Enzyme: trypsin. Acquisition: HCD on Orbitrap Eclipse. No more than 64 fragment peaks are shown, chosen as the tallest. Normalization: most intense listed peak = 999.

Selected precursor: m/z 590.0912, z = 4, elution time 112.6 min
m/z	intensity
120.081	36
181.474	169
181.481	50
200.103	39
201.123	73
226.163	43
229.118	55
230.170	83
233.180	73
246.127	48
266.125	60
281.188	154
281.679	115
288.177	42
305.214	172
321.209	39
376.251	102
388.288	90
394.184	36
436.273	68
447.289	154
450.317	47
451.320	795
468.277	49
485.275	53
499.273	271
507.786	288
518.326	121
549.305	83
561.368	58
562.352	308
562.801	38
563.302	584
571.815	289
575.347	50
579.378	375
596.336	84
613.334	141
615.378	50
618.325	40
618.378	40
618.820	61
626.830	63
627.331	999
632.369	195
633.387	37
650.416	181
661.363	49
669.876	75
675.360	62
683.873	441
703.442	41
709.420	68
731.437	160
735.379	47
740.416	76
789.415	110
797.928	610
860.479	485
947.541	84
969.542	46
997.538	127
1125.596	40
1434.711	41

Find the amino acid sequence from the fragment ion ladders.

The precursor has m/z 590.0912 and charge 4+, which gives a neutral mass of 2356.336 Da.

From the C-terminus, the y series, with water plus one proton (19.018) as its origin:
y1 451.320: +432.302 = K(+304.21)
y2 579.378: +128.058 = Q
y3 650.416: +71.038 = A
From: last y ion; to: whole peptide (MH+); difference: 1706.93 = an unresolved gap

b series | from N-terminus | start H+ (1.007):
b1 376.251: +375.244 = A with the terminal +304.21
b2 447.289: +71.038 = A
b3 518.326: +71.037 = A
b4 575.347: +57.021 = G
b5 632.369: +57.022 = G
b6 731.437: +99.068 = V
b7 860.479: +129.042 = E
b8 997.538: +137.059 = H
b9 1125.596: +128.058 = Q

Joining the ladders at b 1125.596 and y 650.416: 582.34 = an unresolved gap

From these steps alone: (tmtpro)-AAAGGVEHQ(582.34 Da)AQK(tmtpro).

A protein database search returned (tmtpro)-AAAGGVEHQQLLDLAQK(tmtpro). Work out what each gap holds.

QLLDL weighs 582.338, for the gap of 582.34.
The whole peptide comes to 2356.336 Da, against 2356.336 measured.

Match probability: 99%
Annotated peaks: 627.331 b10(2+) | 451.320 y1 | 797.928 b13(2+) | 563.302 b9(2+) | 860.479 b7 | 683.873 b11(2+) | 579.378 y2 | 562.352 y2-17 | 499.273 b8(2+) | 632.369 b5 | 650.416 y3 | 305.214 cleaved tag | 731.437 b6 | 447.289 b2 | 997.538 b8 | 518.326 b3 | 281.679 y2-17(2+) | 789.415 b13-17(2+) | 376.251 b1 | 740.416 b12(2+) | 201.123 internal VE-28 | 675.360 b11-17(2+) | 618.820 b10-17(2+) | 266.125 internal HQ | 561.368 y2-18 | 229.118 internal VE | 575.347 b4 | 969.542 a8 | 226.163 y1(2+) | 703.442 a6 | 1125.596 b9 | 618.325 b10-18(2+) | 200.103 internal AQ | 633.387 y3-17 | 394.184 internal HQQ